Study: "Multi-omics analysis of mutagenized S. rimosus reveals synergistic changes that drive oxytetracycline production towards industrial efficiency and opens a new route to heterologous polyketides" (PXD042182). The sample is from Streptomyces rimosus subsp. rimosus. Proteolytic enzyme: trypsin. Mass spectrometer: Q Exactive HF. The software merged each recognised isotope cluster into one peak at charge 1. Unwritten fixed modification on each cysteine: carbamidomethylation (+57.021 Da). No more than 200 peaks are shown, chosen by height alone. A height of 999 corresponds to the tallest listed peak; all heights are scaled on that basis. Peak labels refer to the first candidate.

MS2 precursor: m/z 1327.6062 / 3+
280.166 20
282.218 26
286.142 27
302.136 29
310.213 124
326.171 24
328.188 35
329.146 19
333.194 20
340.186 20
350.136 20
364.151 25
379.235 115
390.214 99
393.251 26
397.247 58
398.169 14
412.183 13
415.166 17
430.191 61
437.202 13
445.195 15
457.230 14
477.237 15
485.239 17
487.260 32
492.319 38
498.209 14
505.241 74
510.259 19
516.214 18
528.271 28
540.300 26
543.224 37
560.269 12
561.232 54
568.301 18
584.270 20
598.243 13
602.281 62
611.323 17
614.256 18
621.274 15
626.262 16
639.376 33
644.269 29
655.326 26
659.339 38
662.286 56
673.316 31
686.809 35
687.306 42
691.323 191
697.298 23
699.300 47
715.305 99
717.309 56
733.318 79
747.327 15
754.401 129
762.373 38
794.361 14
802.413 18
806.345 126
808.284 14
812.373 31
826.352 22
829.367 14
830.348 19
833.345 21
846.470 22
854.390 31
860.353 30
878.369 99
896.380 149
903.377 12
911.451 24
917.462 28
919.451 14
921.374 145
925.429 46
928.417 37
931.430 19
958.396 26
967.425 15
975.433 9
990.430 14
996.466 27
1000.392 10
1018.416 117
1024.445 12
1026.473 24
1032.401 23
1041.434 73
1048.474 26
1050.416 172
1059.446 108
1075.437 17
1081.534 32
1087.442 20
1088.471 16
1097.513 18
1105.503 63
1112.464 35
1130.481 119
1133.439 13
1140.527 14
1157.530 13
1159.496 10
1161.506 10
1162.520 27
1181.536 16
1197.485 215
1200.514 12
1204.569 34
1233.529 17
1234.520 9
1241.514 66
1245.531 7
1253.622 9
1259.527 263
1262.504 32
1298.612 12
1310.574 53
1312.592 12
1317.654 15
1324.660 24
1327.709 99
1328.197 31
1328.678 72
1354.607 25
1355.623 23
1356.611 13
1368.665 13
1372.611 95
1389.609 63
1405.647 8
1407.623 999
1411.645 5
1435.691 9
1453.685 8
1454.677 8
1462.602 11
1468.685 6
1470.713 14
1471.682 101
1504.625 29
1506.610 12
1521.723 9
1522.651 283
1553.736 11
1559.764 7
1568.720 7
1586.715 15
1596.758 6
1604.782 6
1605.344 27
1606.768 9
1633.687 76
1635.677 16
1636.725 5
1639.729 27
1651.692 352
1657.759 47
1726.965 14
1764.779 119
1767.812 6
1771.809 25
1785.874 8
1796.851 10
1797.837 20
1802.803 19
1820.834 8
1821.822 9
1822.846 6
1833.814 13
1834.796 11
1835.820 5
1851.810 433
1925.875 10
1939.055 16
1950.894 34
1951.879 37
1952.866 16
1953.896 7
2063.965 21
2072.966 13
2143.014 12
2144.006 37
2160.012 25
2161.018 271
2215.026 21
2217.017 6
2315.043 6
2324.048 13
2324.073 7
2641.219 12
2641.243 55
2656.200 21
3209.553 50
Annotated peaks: y2 = 333.194; y3 = 390.214; y4 = 505.241; y5 = 691.323; y6 = 806.345; y7 = 921.374; y8 = 1050.416; y9 = 1197.485; y10 = 1310.574; y11 = 1407.623; y12 = 1522.651; y13 = 1651.692; y13++ = 826.352; y14 = 1764.779; y15 = 1851.810; y16 = 1950.894; y17 = 2063.965; y18 = 2161.018; y19 = 2324.073; b3 = 302.136; b4 = 430.191; b5 = 561.232; b6 = 662.286; b7 = 733.318; b8 = 896.380; b9 = 1059.446; b10 = 1130.481; b11 = 1259.527; b12 = 1372.611; b13 = 1471.682; b14 = 1586.715; b15 = 1657.759; y5-H2O = 673.316; y8-H2O = 1032.401; y11-H2O = 1389.609; y12-H2O = 1504.625; y13-H2O = 1633.687; y15-H2O = 1833.814; y16-NH3++ = 967.425; y18-H2O = 2143.014; y18-NH3 = 2144.006; y30-NH3++ = 1767.812; b4-H2O = 412.183; b5-H2O = 543.224; b6-H2O = 644.269; b7-H2O = 715.305; b8-H2O = 878.369; b9-H2O = 1041.434; b10-H2O = 1112.464; b11-H2O = 1241.514; b12-H2O = 1354.607; b13-H2O = 1453.685; b15-H2O = 1639.729; b16-H2O = 1802.803; int. VDA = 286.142; int. PLV = 310.213; int. DPL = 326.171; int. LVD = 328.188; int. AEQ = 329.146; int. DAY = 350.136; int. YAE = 364.151; int. PLVS = 397.247; int. AYY = 398.169; int. SIED = 445.195; int. ELVD = 457.230; int. YAEL = 477.237; int. PLFE = 487.260; int. PLFED = 602.281; int. PLVSIE = 639.376; int. PLFEDD = 717.309; b12-H2O M+1 = 1355.623; b12-H2O M+2 = 1356.611; b13-H2O M+1 = 1454.677; y15-H2O M+1 = 1834.796; y15-H2O M+2 = 1835.820; y16 M+1 = 1951.879; y16 M+2 = 1952.866; y16 M+3 = 1953.896
Potential peptides:
* TAEQMTAYYAELVDAYPLVSIEDPLFEDDWDGWK - confident, 99%
Matched intensity: 70%
Backbone bonds with an ion: 30 of 33
Protein match: Enolase (eno2, A0ABY3Z4Z2)
Residues: 262-295
Protein's organism: Streptomyces rimosus
Neutral mass: 3979.797 Da
Stretches of unproven order: T1-E3, W33-K34